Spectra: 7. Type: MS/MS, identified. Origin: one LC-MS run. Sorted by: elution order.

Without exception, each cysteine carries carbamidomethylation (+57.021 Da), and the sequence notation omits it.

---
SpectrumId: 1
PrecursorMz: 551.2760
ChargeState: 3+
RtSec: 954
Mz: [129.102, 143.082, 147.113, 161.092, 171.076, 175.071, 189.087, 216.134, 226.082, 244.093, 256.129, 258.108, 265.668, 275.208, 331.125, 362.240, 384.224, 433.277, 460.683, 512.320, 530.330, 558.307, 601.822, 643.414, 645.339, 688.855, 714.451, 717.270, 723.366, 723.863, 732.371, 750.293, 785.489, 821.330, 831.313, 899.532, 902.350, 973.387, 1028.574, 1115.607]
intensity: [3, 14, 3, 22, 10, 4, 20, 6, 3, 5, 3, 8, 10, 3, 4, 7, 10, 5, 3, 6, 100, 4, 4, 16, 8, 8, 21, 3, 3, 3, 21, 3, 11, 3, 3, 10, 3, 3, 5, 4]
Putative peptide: STSSSSSENAAIPASKK, very strong
Chemical formula: C66H114N20O29 | Backbone bonds with an ion: 15 of 16 | Observed mass: 1650.806 Da
Fragment assignments: 530.330 y5 | 161.092 a2 | 714.451 y7 | 732.371 y15++ | 189.087 b2 | 643.414 y6 | 143.082 int(AA) | 785.489 y8 | 899.532 y9 | 171.076 b2-H2O | 265.668 y5++ | 384.224 int(PASK) | 258.108 b3-H2O | 645.339 y13++ | 688.855 y14++ | 362.240 y3 | 216.134 int(SK) | 512.320 y5-H2O | 244.093 int(EN) | 1028.574 y10 | 433.277 y4 | 558.307 y11++ | 601.822 y12++ | 1115.607 y11 | 331.125 int(SEN) | 175.071 int(SS) | 275.208 y2 | 256.129 int(PAS) | 129.102 y1-H2O | 147.113 y1 | 226.082 int(EN-H2O) | 723.863 y15-NH3++ | 723.366 y15-H2O++

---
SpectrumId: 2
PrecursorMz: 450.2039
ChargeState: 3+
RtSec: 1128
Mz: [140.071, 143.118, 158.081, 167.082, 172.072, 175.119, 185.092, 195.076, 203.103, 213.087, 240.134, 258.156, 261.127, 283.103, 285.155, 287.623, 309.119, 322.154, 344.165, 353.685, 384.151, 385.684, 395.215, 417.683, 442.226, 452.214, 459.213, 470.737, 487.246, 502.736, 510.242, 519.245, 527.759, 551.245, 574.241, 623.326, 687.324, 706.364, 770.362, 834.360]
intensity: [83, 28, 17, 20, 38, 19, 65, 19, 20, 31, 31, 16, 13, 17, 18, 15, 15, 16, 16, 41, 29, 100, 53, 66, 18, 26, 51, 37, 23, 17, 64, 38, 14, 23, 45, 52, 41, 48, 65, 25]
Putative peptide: ETNGIM[+15.9949]LDHM[+15.9949]R, very strong
Chemical formula: C53H89N17O20S2 | Backbone bonds with an ion: 7 of 10 | Observed mass: 1347.590 Da
Fragment assignments: 385.684 y6-CH4SO++ | 417.683 y6++ | 770.362 y6-CH4SO | 510.242 y4-CH4SO | 395.215 y3-CH4SO | 623.326 y5-CH4SO | 459.213 y3 | 574.241 y4 | 687.324 y5 | 470.737 y8-CH4SO++ | 213.087 b2-H2O | 384.151 b4-H2O | 834.360 y6 | 551.245 y9-NH3++ | 203.103 a2 | 175.119 y1 | 285.155 int(NGI) | 502.736 y8++ | 344.165 y5++ | 322.154 y2 | 258.156 y2-CH4SO | 287.623 y4++

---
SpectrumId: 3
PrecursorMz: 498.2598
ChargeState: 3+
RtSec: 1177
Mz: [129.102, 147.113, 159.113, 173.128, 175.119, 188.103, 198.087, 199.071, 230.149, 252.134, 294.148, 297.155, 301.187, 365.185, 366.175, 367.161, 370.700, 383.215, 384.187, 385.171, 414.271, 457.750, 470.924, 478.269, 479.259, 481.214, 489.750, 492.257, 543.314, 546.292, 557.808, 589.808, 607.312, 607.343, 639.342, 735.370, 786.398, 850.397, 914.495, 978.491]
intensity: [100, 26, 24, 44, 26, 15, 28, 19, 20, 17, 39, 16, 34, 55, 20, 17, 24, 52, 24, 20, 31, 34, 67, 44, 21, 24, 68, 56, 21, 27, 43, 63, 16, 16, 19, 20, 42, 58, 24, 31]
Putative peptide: QSVSIKDQEIAM[+15.9949]K, very strong
Chemical formula: C62H109N17O23S | Backbone bonds with an ion: 11 of 12 | Observed mass: 1491.758 Da
Fragment assignments: 129.102 y1-H2O | 489.750 y8++ | 589.808 y10++ | 850.397 y7 | 492.257 parent-H2O+++ | 365.185 y3 | 478.269 y4 | 557.808 y10-CH4SO++ | 786.398 y7-CH4SO | 294.148 y2 | 301.187 y3-CH4SO | 457.750 y8-CH4SO++ | 414.271 y4-CH4SO | 978.491 y8 | 198.087 b2-H2O | 546.292 y9++ | 147.113 y1 | 914.495 y8-CH4SO | 370.700 b7-H2O++ | 384.187 b4-H2O | 543.314 y5-CH4SO | 385.171 b4-NH3 | 735.370 y6 | 230.149 y2-CH4SO | 639.342 y11++ | 199.071 b2-NH3 | 607.312 y5 | 297.155 b3-H2O | 607.343 y11-CH4SO++ | 188.103 a2

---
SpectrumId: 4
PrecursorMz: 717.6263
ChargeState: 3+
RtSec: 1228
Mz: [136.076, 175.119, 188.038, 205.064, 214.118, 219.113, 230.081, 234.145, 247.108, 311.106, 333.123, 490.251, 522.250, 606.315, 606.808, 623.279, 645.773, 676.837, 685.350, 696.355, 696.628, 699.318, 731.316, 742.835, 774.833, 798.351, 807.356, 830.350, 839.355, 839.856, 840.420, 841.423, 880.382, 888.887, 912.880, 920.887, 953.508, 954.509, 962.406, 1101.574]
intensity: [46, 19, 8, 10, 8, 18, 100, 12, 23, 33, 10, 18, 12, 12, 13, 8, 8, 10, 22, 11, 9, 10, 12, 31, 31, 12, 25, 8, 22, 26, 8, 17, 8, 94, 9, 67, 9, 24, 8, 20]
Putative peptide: YM[+15.9949]YESSESDTYM[+15.9949]ETARR, strong
Chemical formula: C88H131N23O36S2 | Backbone bonds with an ion: 7 of 16 | Observed mass: 2149.857 Da
Fragment assignments: 888.887 y15-CH4SO++ | 920.887 y15++ | 136.076 imm Y | 311.106 b2 | 774.833 y13++ | 742.835 y13-CH4SO++ | 839.856 y14++ isotope | 807.356 y14-CH4SO++ | 247.108 b2-CH4SO | 839.355 y14++ | 175.119 y1 | 490.251 y8-CH4SO++ | 731.316 y12++ | 522.250 y8++ | 699.318 y12-CH4SO++ | 623.279 y10++ | 830.350 y14-H2O++

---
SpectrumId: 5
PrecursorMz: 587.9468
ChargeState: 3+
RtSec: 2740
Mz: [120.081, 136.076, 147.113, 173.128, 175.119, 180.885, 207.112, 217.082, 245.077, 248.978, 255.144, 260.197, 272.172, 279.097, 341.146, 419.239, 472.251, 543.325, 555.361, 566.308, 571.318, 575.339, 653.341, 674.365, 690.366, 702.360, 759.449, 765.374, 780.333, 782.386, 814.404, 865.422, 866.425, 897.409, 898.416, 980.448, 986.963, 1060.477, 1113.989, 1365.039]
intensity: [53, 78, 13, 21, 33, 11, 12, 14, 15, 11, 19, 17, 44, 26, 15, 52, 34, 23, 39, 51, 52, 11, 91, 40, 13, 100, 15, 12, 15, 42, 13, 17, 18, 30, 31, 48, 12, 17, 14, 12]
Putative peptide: TVRDVMYDESFFPR, very strong
Chemical formula: C79H116N20O24S | Backbone bonds with an ion: 10 of 13 | Observed mass: 1760.819 Da
Fragment assignments: 702.360 b6 | 653.341 y5 | 136.076 imm Y | 120.081 imm F | 419.239 y3 | 571.318 b5 | 566.308 y4 | 980.448 b8 | 272.172 y2 | 782.386 y6 | 674.365 a6 | 472.251 b4 | 175.119 y1 | 898.416 y7 isotope | 897.409 y7 | 279.097 int(YD) | 543.325 a5 | 173.128 a2 | 255.144 y2-NH3 | 866.425 b7 isotope | 865.422 b7 | 1060.477 y8 | 245.077 int(DE) | 217.082 int(ES)

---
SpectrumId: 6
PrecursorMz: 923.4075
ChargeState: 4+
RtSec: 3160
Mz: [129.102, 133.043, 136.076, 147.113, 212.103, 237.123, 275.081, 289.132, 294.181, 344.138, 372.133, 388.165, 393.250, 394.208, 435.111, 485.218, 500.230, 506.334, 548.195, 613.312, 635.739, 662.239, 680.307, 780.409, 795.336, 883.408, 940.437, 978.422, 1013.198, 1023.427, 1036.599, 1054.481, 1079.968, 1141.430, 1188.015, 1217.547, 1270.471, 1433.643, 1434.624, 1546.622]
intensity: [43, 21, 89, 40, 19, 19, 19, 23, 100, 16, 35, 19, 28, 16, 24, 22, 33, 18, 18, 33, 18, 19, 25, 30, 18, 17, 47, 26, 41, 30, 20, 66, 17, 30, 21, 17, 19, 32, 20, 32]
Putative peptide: LDCKYDCADEYIKPNCIVDTYNCCNLVFK, very strong
Chemical formula: C158H240N40O52S5 | Backbone bonds with an ion: 15 of 28 | Observed mass: 3689.601 Da
Fragment assignments: 294.181 y2 | 136.076 imm Y | 1054.481 y8 | 940.437 y7 | 129.102 y1-H2O | 147.113 y1 | 372.133 int(PNC) | 500.230 int(KPNC) | 1546.622 b12 | 1023.427 b16++ | 780.409 y6 | 1141.430 b9 | 393.250 y3 | 680.307 b5 | 435.111 int(NCC) | 289.132 int(CK) | 485.218 int(PNCI) | 133.043 imm C(cam) | 388.165 int(NCI) | 1270.471 b10 | 212.103 int(PN) | 275.081 int(NC) | 635.739 b10++ | 506.334 y4 | 548.195 int(CCNL) | 795.336 b6 | 1217.547 y9 | 1079.968 b17++

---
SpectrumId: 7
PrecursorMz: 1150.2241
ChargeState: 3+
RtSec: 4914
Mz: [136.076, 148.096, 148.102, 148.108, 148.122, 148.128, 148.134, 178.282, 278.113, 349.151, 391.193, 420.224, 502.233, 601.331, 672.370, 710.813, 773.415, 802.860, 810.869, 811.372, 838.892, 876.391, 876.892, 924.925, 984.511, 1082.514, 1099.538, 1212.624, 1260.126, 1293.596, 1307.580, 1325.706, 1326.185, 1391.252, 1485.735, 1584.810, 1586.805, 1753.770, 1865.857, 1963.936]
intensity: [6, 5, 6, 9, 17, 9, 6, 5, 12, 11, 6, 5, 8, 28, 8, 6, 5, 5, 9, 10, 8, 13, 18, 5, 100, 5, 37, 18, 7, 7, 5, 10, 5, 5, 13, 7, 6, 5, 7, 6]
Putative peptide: TVEDNGMLRFEVDNMIVCLIDPNTAPLSER, strong
Chemical formula: C146H238N40O50S3 | Backbone bonds with an ion: 12 of 29 | Observed mass: 3447.650 Da
Fragment assignments: 984.511 y9 | 1099.538 y10 | 601.331 y5 | 876.892 b15++ isotope | 1212.624 y11 | 876.391 b15++ | 1485.735 y13 | 811.372 b14++ isotope | 1325.706 y12 | 810.869 b14++ | 502.233 int(CLID) | 672.370 y6 | 1584.810 y14 | 391.193 y3 | 1963.936 b17 | 1082.514 y10-NH3 | 773.415 y7

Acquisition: Proteins were cut into peptides with trypsin. Instrument = Q Exactive.